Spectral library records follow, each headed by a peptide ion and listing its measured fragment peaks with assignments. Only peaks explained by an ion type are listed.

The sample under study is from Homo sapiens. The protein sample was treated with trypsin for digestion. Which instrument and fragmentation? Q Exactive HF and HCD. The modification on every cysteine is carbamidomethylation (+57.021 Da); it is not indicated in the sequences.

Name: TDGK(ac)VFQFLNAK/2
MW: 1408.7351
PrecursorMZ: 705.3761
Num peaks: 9
217.082 44 b2
228.134 57 internal GK(ac)
332.191 54 y3
426.193 29 b4-H2O
444.208 49 b4
592.345 31 y5
720.398 37 y6
867.471 100 y7
966.534 73 y8
Confidence in the match: 99%